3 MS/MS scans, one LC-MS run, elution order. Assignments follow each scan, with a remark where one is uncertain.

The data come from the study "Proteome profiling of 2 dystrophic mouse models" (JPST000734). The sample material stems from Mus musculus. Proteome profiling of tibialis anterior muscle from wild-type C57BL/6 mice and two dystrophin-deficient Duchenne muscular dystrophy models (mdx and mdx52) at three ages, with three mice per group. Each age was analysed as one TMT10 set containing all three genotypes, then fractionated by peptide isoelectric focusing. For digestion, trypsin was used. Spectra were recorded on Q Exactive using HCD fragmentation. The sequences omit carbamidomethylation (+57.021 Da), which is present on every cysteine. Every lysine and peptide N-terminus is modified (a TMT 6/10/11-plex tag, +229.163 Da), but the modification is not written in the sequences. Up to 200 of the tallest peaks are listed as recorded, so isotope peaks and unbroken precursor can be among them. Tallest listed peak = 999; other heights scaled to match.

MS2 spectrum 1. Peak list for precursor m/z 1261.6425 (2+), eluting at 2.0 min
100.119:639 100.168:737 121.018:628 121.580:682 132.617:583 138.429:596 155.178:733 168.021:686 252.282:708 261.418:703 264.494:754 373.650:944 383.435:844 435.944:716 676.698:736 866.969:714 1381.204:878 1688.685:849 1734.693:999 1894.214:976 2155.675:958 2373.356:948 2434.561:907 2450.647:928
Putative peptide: no reliable match
Neutral mass: 2521.270 Da

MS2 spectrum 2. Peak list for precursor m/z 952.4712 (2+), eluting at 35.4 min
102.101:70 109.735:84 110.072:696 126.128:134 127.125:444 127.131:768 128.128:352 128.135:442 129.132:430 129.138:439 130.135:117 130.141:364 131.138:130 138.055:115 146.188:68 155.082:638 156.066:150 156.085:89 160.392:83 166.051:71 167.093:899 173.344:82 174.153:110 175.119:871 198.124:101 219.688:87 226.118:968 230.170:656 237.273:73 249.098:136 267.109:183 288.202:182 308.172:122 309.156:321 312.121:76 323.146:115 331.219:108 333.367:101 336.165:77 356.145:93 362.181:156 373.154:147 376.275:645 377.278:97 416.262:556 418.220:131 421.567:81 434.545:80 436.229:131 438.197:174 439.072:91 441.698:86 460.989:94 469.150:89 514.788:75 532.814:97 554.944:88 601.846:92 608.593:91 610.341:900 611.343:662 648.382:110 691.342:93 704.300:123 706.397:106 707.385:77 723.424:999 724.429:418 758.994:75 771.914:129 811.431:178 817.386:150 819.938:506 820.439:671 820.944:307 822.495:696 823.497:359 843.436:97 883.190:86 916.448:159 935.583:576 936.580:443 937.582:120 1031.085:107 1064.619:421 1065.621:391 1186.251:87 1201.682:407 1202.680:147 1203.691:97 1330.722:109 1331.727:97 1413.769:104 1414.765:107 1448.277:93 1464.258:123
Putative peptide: no confident match
Neutral mass: 1902.928 Da

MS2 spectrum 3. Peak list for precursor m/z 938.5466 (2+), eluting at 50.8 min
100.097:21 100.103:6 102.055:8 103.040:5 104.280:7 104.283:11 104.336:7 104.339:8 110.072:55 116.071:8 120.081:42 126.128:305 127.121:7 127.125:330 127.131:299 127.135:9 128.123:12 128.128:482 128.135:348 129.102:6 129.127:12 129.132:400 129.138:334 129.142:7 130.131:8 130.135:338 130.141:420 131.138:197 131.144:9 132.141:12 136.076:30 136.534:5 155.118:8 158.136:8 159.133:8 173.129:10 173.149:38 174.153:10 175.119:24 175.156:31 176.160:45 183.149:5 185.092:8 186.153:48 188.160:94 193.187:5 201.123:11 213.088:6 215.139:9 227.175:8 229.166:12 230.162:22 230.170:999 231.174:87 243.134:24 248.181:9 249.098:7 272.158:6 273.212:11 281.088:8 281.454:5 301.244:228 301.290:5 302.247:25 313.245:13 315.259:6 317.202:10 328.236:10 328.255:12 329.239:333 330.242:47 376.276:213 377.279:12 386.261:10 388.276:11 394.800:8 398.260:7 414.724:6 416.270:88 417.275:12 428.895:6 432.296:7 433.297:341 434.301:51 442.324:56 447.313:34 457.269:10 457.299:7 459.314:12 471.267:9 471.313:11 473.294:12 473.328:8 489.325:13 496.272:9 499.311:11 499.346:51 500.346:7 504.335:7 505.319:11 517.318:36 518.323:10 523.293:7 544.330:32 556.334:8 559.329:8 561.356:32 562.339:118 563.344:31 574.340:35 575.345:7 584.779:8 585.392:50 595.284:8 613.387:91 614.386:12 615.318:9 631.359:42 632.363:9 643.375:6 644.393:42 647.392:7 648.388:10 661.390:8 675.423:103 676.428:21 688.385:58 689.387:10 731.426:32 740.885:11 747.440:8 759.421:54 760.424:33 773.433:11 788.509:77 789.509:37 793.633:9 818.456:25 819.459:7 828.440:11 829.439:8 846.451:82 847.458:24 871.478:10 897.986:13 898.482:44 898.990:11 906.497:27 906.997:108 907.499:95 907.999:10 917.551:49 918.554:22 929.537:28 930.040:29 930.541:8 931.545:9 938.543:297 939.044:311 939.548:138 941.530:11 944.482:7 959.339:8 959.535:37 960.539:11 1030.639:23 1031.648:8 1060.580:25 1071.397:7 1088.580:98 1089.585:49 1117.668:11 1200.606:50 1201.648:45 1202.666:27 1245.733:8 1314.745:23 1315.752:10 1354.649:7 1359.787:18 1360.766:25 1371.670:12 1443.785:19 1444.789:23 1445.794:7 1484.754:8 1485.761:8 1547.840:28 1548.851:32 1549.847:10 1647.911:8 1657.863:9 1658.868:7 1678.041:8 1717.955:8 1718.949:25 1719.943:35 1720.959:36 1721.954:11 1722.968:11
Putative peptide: VIIQEM(+15.99)LEIEGK
Estimated confidence: possible, 45%
Alternative assignments: VIIQEM(+15.99)LEEIGK [unlikely, 20%]; another sequence or form [unlikely, 35%]
Neutral mass: 1875.079 Da
Fragment annotation (top candidate):
immonium E: 102.055
reporter ion: 126.128
reporter ion: 127.121
reporter ion: 127.125
reporter ion: 127.131
reporter ion: 127.135
reporter ion: 128.123
reporter ion: 128.128
reporter ion: 128.135
reporter ion: 129.127
reporter ion: 129.132
reporter ion: 129.138
reporter ion: 129.142
reporter ion: 130.131
reporter ion: 130.135
reporter ion: 130.141
reporter ion: 131.138
reporter ion: 131.144
reporter ion iso1: 132.141
whole tag: 230.170
whole tag iso1: 231.174
a1: 301.244
a1 iso1: 302.247
b1: 329.239
b1 iso1: 330.242
y1: 376.276
y1 iso1: 377.279
y2-NH3: 416.270
y2-NH3 iso1: 417.275
y2: 433.297
y2 iso1: 434.301
b2: 442.324
y3-H2O: 544.330
y3: 562.339
y3 iso1: 563.344
y4: 675.423
y4 iso1: 676.428
y6: 917.551
y6 iso1: 918.554
p-H2O^2+: 929.537
p-H2O^2+ iso1: 930.040
p-H2O^2+ iso2: 930.541
a6: 931.545
p^2+: 938.543
p^2+ iso1: 939.044
p^2+ iso2: 939.548
b6-H2O: 941.530
b6: 959.535
b6 iso1: 960.539
b9: 1314.745
b9 iso1: 1315.752
b10: 1443.785
b10 iso1: 1444.789
b10 iso2: 1445.794
y11: 1547.840
y11 iso1: 1548.851
y11 iso2: 1549.847